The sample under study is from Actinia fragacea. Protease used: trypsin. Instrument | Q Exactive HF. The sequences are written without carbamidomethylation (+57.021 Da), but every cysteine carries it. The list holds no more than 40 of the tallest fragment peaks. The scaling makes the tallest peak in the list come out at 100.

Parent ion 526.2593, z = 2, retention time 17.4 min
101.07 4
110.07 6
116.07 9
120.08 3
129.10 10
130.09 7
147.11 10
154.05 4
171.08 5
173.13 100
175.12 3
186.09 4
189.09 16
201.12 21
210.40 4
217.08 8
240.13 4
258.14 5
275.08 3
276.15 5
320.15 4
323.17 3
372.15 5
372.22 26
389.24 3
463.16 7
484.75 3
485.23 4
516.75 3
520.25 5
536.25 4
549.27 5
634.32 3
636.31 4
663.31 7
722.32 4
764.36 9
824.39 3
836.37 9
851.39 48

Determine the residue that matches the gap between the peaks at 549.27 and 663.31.
The match is asparagine (N): gap 114.04, residue mass 114.04.

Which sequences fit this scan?
#1 SLSTNCIEK | 0.99

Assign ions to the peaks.
173.13: a2; 851.39: y7; 201.12: b2; 189.09: int ST; 129.10: y1-H2O; 147.11: y1; 764.36: y6; 663.31: y5; 463.16: int STNC; 130.09: y1-NH3; 258.14: y2-H2O; 276.15: y2; 171.08: int ST-H2O; 549.27: y4; 485.23: b5-H2O; 389.24: y3; 275.08: int NC

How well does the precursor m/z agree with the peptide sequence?
A theoretical m/z of 526.2581 puts the error at +2.4 ppm.